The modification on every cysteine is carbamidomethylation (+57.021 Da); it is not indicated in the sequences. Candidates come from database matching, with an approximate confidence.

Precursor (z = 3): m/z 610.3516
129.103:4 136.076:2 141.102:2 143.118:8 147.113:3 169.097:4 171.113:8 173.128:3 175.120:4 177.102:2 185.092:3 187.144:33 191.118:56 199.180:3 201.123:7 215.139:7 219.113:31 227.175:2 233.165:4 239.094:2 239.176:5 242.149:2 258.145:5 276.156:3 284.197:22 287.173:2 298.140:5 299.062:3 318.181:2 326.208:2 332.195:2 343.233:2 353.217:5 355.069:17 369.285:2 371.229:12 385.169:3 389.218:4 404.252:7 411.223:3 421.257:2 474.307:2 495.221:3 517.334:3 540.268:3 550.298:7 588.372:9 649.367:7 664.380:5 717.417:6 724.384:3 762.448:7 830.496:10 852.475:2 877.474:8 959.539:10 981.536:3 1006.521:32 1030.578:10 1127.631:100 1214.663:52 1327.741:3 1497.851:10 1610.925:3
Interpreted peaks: y1 +K 147.113 | y2 +E 276.156 | y3 +K 404.252 | y4 +L 517.334 | y5 +A 588.372 | y6 +E 717.417 | y7 +L 830.496 | y8 +E 959.539 | y9 +A 1030.578 | y10 +P 1127.631 | y11 +S 1214.663 | y12 +L 1327.741 | y12++ 664.380 | y14 +GL 1497.851 | y15 +L 1610.925 | b2 +AF 219.113 | b3 +L 332.195 | b4 +G 389.218 | y1-H2O 129.103 | y2-H2O 258.145 | b10-H2O 981.536 | a2 191.118 | internal PA-CO 141.102 | internal LG-CO 143.118 | internal PA 169.097 | internal LG 171.113 | internal LS-CO 173.128 | internal SP 185.092 | internal LL-CO 199.180 | internal LS 201.123 | internal LL 227.175 | internal LGL 284.197 | internal PAE 298.140 | internal FLG 318.181 | internal LKE-H2O 353.217 | internal LKE 371.229 | internal SPAE 385.169 | internal PAEL 411.223 | internal PAELE 540.268
Call: AFLGLLSPAELEALKEK (0.99)
Modified residues: none; Calculated mass: 1828.0346 Da; Intensity explained: 73%; Backbone bonds with an ion: 15 of 16; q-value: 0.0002; Order not shown by the fragments: A1-F2

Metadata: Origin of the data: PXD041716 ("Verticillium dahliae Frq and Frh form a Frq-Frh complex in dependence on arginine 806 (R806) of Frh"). Source organism: Verticillium dahliae JR2. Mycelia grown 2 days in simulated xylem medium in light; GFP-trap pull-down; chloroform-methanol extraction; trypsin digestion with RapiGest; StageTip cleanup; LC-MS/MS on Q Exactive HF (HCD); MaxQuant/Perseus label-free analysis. Experimental condition: strain: JR2; material: mycelium; medium: simulated xylem medium; time: 2 days; extract: GFP pull-down eluate. Cleavage enzyme: trypsin. Acquisition instrument: Q Exactive HF. These are deconvoluted peaks, so an ion of higher charge, the precursor included, can appear at its 1+ m/z.